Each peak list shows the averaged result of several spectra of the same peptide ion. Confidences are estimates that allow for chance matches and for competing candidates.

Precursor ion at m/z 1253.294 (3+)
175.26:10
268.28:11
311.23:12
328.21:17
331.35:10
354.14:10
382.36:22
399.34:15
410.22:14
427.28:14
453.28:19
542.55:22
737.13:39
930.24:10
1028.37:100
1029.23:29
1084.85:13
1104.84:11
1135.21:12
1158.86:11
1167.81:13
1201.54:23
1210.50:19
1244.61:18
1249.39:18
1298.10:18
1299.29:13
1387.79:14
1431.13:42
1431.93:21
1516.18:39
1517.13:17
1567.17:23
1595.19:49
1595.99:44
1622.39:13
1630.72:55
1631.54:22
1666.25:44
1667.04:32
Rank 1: GGVNVAAGTGISNYINTIPVEEQ[Deamidated]PEYPGNLELERR
Certainty: 0.50
Runners-up: GGVNVAAGTGISNYIN[Deamidated]TIPVEEQPEYPGNLELERR 0.25; GGVNVAAGTGISNYINTIPVEEQPEYPGN[Deamidated]LELERR 0.20; GGVNVAAGTGISN[Deamidated]YINTIPVEEQPEYPGNLELERR 0.05
The site of the modification is ambiguous.
Peak annotations (best match):
175.26:10 (y1)
268.28:11 (none)
311.23:12 (b4-NH3)
328.21:17 (b4)
331.35:10 (y2)
354.14:10 (none)
382.36:22 (none)
399.34:15 (none)
410.22:14 (b5-NH3)
427.28:14 (b5)
453.28:19 (none)
542.55:22 (y9(2+))
737.13:39 (y12(2+))
930.24:10 (none)
1028.37:100 (y17(2+))
1029.23:29 (none)
1084.85:13 (y18(2+))
1104.84:11 (none)
1135.21:12 (none)
1158.86:11 (none)
1167.81:13 (none)
1201.54:23 (none)
1210.50:19 (none)
1244.61:18 (b14-NH3)
1249.39:18 (y21(2+))
1298.10:18 (none)
1299.29:13 (none)
1387.79:14 (y23(2+))
1431.13:42 (y24(2+))
1431.93:21 (none)
1516.18:39 (y26(2+))
1517.13:17 (none)
1567.17:23 (y27(2+))
1595.19:49 (y28(2+))
1595.99:44 (none)
1622.39:13 (none)
1630.72:55 (y29(2+))
1631.54:22 (none)
1666.25:44 (y30(2+))
1667.04:32 (none)

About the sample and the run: Material from Zea mays was analysed. Ion dissociation was performed by HCD. Expect fragment mass errors of up to 0.5 m/z.